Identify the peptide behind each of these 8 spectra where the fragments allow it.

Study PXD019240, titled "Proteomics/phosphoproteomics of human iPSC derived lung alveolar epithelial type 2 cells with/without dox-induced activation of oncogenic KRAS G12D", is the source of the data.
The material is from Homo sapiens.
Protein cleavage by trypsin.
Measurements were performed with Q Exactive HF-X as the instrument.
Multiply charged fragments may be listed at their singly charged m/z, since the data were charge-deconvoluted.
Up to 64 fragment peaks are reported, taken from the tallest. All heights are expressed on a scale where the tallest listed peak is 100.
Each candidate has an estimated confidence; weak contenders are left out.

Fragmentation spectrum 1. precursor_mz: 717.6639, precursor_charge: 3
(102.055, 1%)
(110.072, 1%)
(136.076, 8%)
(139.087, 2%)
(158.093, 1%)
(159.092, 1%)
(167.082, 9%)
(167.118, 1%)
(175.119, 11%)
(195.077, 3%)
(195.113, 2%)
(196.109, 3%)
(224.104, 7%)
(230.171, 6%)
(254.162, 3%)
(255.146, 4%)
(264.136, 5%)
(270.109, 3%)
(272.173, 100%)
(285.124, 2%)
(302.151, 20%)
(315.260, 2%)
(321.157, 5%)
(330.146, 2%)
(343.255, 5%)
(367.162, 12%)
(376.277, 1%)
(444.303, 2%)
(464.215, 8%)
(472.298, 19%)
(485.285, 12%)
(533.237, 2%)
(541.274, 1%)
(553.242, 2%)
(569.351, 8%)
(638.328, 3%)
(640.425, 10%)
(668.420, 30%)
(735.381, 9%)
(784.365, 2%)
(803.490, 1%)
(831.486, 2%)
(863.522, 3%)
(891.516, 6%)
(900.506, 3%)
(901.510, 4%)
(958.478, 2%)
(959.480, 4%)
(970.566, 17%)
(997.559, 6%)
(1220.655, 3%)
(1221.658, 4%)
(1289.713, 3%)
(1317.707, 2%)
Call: (tmt)-LEPVYS(ph)PPGS(ph)PPPGDPR [confident, 99%]
Molecular formula: C88[13C]4H142N21[15N]O33P2
Protein: Ribosomal protein S6 kinase alpha-4 (RPS6KA4, O75676)
Protein positions: 338-354
What each peak is: 102.055 [Imm-E], 136.076 [Imm-Y], 158.093 [y1-NH3], 167.118 [int(PP-CO)], 175.119 [y1], 195.113 [int(PP)], 230.171 [cleaved tag], 254.162 [y2-H2O], 255.146 [y2-NH3], 270.109 [int(PGD)], 272.173 [y2], 315.260 [a1], 343.255 [b1], 367.162 [int(PPGD)], 444.303 [a2], 464.215 [int(PPPGD)], 472.298 [b2], 541.274 [y5], 569.351 [b3], 638.328 [y6], 640.425 [a4], 668.420 [b4], 735.381 [y7], 803.490 [a5], 831.486 [b5], 900.506 [b6-H3PO4], 958.478 [y10-H3PO4], 997.559 [b7-H3PO4]

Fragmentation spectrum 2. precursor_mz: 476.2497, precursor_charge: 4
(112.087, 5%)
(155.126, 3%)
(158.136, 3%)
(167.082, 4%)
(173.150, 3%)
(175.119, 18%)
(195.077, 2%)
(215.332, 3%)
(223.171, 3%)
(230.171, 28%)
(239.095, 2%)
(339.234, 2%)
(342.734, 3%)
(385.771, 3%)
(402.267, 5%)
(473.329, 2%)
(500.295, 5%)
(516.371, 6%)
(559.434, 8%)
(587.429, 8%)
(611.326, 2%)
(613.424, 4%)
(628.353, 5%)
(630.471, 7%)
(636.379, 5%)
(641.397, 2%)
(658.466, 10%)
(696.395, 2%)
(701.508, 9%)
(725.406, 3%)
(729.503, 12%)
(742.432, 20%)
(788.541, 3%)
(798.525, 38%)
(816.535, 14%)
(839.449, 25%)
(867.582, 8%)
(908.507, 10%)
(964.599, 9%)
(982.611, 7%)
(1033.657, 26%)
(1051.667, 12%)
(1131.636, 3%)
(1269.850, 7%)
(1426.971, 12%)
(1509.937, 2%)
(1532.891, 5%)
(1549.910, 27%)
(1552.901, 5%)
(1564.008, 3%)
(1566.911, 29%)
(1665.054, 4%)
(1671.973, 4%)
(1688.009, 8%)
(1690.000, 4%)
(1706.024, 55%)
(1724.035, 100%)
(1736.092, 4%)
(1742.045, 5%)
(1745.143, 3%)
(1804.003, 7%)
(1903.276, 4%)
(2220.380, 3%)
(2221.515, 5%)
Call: (tmt)-K(tmt)AAS(ph)PS(ph)PQSVRR [confident, 99%]
Molecular formula: C69[13C]8H136N22[15N]2O27P2
Protein: Serine/arginine repetitive matrix protein 1 (SRRM1, Q8IYB3)
Protein positions: 735-746
What each peak is: 112.087 [Imm-R-NH3], 175.119 [y1], 230.171 [cleaved tag], 500.295 [y4-NH3], 559.434 [a1], 587.429 [b1], 628.353 [y5-NH3], 630.471 [a2], 658.466 [b2], 701.508 [a3], 725.406 [y6-NH3], 729.503 [b3], 742.432 [y6], 798.525 [b4-H3PO4], 908.507 [y8-H3PO4]

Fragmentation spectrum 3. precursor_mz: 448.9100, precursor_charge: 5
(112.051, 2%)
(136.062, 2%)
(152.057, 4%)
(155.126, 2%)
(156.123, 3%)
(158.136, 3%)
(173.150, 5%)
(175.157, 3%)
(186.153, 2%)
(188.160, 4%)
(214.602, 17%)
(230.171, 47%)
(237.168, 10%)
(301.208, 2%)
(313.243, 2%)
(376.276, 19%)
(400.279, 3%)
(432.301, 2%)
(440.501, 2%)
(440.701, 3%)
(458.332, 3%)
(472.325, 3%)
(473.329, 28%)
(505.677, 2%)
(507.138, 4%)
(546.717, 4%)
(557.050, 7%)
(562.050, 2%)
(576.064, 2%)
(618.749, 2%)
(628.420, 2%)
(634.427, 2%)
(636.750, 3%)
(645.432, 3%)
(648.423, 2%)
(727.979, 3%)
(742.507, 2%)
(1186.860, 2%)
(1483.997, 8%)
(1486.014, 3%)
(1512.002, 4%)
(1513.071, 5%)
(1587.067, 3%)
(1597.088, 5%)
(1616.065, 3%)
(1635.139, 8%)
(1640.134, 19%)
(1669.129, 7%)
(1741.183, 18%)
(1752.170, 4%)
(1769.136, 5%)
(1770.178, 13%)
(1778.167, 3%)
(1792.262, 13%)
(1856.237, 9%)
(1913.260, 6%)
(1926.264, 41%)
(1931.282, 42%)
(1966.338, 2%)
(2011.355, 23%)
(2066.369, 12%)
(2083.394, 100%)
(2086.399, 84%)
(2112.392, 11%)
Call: (tmt)-AVK(tmt)APGAK(tmt)K(tmt)PK(tmt) [probable, 90%]
Molecular formula: C90[13C]20H191N20[15N]5O22
Protein: Insulinoma-associated protein 1 (INSM1, Q01101)
Protein positions: 214-224
What each peak is: 230.171 [cleaved tag], 237.168 [y2^2+], 301.208 [b1], 376.276 [y1], 400.279 [b2], 473.329 [y2], 742.507 [y8^2+], 1483.997 [y8]

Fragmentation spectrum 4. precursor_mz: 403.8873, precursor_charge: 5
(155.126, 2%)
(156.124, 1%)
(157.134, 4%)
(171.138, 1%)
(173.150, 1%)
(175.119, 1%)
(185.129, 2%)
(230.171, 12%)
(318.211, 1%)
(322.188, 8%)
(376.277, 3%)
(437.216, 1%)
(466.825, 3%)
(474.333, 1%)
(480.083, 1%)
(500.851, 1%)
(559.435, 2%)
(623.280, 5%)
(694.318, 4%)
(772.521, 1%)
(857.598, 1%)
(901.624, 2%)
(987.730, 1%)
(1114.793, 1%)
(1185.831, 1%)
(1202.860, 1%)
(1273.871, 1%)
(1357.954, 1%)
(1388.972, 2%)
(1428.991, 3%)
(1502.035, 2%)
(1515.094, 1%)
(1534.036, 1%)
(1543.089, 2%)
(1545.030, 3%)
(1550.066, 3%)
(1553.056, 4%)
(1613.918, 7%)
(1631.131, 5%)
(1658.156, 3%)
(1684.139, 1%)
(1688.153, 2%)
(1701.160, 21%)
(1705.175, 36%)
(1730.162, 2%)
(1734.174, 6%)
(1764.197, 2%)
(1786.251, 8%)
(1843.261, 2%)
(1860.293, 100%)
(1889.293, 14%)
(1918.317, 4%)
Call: (tmt)-K(tmt)AK(tmt)VAK(tmt)PK(tmt) [probable, 90%]
Molecular formula: C80[13C]20H176N17[15N]5O19
Protein: Histone H1.2 (H1-2, P16403)
Protein positions: 176-183
What each peak is: 230.171 [cleaved tag], 376.277 [y1], 500.851 [y5^2+], 559.435 [a1], 901.624 [y4], 987.730 [a3], 1114.793 [b4], 1185.831 [b5], 1357.954 [y6], 1428.991 [y7], 1515.094 [a6], 1543.089 [b6]

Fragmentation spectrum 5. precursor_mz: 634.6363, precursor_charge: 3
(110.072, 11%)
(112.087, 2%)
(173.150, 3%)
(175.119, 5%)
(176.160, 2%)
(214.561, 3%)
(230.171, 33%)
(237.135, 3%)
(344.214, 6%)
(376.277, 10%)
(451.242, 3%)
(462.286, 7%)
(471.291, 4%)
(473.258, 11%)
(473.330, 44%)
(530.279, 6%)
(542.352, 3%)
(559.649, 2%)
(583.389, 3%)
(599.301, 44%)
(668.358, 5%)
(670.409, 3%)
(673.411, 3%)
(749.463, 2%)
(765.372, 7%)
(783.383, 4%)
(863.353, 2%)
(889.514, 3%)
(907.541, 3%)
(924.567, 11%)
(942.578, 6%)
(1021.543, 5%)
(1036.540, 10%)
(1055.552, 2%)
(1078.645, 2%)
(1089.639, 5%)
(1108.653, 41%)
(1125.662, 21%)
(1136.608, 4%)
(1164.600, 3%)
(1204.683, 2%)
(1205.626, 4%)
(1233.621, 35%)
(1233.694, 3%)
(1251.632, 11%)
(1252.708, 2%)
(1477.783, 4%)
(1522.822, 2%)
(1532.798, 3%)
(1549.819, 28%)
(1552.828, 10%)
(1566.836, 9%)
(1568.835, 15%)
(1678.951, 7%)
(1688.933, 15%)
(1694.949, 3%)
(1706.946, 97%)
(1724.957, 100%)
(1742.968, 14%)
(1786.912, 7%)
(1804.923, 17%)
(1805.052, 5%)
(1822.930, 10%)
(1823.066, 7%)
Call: (tmt)-NEGS(ph)PSPRQS(ph)PK(tmt) [confident, 98%]
Molecular formula: C68[13C]8H128N20[15N]2O30P2
Protein: Zinc finger CCCH domain-containing protein 13 (ZC3H13, Q5T200)
Protein positions: 828-839
What each peak is: 112.087 [Imm-R-NH3], 230.171 [cleaved tag], 344.214 [b1], 376.277 [y1], 462.286 [y6-H3PO4^2+], 473.258 [b2], 473.330 [y2], 530.279 [b3], 542.352 [y3-H3PO4], 599.301 [b4-H3PO4], 670.409 [y4-H3PO4], 783.383 [b6-H3PO4], 863.353 [b6-H2O], 1021.543 [y6], 1036.540 [b8-H3PO4], 1164.600 [b9-H3PO4], 1205.626 [y8]

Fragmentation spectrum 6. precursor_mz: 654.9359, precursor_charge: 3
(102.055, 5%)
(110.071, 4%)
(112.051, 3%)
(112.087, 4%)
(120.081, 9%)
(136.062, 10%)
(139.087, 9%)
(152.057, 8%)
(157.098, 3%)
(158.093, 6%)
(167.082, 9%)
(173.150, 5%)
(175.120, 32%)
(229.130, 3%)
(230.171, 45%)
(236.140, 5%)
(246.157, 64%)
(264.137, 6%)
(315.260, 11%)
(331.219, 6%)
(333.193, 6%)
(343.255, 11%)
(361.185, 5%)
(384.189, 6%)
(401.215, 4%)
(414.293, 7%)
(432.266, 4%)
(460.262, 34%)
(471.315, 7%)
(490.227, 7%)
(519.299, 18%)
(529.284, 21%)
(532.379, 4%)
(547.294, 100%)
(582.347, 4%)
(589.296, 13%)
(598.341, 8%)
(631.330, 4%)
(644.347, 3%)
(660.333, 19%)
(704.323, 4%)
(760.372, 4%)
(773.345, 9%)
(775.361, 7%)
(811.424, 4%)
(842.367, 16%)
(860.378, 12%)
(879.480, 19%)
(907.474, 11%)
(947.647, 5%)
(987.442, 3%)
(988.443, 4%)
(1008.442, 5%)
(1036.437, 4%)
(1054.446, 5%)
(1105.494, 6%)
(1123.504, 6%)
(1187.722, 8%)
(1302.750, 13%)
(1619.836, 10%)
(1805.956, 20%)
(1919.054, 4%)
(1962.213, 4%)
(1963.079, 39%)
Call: (tmt)-TESPPS(ph)PSS(ph)DVEDAR [probable, 90%]; alternatively (tmt)-TESPPS(ph)PS(ph)SDVEDAR [unlikely, 10%]
Molecular formula: C71[13C]4H122N19[15N]O37P2
Protein: Leucine zipper putative tumor suppressor 2 (LZTS2, Q9BRK4)
Protein positions: 97-111
What each peak is under the best match: 102.055 [Imm-E], 112.087 [Imm-R-NH3], 158.093 [y1-NH3], 175.120 [y1], 229.130 [y2-NH3], 230.171 [cleaved tag], 246.157 [y2], 331.219 [b1], 361.185 [y3], 432.266 [a2], 460.262 [b2], 490.227 [y4], 519.299 [a3], 529.284 [b3-H2O], 547.294 [b3], 589.296 [y5], 644.347 [b4], 704.323 [y6], 773.345 [y7-H3PO4], 860.378 [y8-H3PO4], 907.474 [b7-H3PO4], 987.442 [b7-H2O], 988.443 [b7-H2O 13C]

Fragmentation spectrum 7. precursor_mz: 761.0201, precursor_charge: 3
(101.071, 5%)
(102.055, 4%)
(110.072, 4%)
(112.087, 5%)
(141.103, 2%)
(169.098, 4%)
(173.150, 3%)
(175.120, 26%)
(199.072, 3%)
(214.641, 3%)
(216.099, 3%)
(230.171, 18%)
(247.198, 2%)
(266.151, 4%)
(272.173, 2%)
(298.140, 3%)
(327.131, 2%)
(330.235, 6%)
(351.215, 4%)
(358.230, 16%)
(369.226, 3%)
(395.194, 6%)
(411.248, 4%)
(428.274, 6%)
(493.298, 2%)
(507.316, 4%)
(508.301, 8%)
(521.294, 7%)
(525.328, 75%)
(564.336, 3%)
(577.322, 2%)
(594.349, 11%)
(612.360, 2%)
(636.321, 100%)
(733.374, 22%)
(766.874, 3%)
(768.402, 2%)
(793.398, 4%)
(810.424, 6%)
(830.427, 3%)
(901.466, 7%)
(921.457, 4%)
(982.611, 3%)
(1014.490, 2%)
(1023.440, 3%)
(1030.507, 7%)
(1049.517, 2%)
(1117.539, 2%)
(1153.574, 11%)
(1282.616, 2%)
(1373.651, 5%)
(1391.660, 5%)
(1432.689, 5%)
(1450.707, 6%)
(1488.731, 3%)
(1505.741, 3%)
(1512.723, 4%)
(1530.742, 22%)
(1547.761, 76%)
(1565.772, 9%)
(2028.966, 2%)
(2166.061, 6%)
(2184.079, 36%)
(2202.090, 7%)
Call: (tmt)-QYDPPAESQQSES(ph)PPRR [probable, 85%]; alternatively (tmt)-QYDPPAESQQS(ph)ESPPRR [unlikely, 10%]
Molecular formula: C90[13C]4H147N27[15N]O36P
Protein: Kinesin light chain 3 (KLC3, Q6P597)
Protein positions: 155-171
What each peak is under the best match: 101.071 [Imm-Q], 102.055 [Imm-E], 112.087 [Imm-R-NH3], 141.103 [int(PA-CO)], 169.098 [int(PA)], 175.120 [y1], 214.641 [y3^2+], 216.099 [int(SQ)], 230.171 [cleaved tag], 266.151 [int(PPA)], 298.140 [int(PAE)], 330.235 [a1], 351.215 [int(PPR)], 358.230 [b1], 395.194 [int(PPAE)], 411.248 [y3-NH3], 428.274 [y3], 493.298 [a2], 507.316 [y4-H2O], 508.301 [y4-NH3], 521.294 [b2], 525.328 [y4], 594.349 [y5-H3PO4], 636.321 [b3], 733.374 [b4], 810.424 [y7-H3PO4], 830.427 [b5], 901.466 [b6], 1030.507 [b7], 1117.539 [b8], 1153.574 [y10-H3PO4], 1282.616 [y11-H3PO4], 1373.651 [b10], 1450.707 [y13-H3PO4], 1547.761 [y14-H3PO4]

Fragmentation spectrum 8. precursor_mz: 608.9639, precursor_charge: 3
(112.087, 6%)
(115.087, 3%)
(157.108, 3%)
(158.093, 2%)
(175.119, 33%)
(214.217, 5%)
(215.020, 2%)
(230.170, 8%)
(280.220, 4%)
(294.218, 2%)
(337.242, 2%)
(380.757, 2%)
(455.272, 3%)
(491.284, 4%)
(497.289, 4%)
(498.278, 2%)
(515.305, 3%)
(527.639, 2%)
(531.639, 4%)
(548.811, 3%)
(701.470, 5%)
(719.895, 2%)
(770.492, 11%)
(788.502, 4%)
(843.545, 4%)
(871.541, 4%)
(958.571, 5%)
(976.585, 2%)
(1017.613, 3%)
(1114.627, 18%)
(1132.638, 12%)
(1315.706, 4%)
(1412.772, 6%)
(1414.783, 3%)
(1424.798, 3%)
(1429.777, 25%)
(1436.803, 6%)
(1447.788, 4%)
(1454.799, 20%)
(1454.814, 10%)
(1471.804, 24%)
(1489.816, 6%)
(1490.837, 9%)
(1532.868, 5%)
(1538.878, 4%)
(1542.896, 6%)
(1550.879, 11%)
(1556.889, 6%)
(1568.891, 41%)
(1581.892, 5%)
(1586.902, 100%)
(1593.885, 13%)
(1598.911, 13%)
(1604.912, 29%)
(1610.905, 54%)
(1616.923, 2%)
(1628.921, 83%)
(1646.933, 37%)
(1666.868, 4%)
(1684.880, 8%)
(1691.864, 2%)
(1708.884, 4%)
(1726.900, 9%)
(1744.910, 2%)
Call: (tmt)-K(tmt)GGSTSS(ph)S(ph)PSRR [possible, 60%]; alternatively (tmt)-K(tmt)GGSTSSS(ph)PS(ph)RR [unlikely, 10%]; alternatively (tmt)-K(tmt)GGSTS(ph)SS(ph)PSRR [unlikely, 10%]
What each peak is under the best match: 112.087 [Imm-R-NH3], 157.108 [y1-H2O], 158.093 [y1-NH3], 175.119 [y1], 230.170 [cleaved tag], 294.218 [b1^2+], 497.289 [y4-H2O], 498.278 [y4-NH3], 515.305 [y4], 701.470 [b3], 770.492 [b4-H2O], 788.502 [b4], 871.541 [b5-H2O], 958.571 [b6-H2O], 976.585 [b6]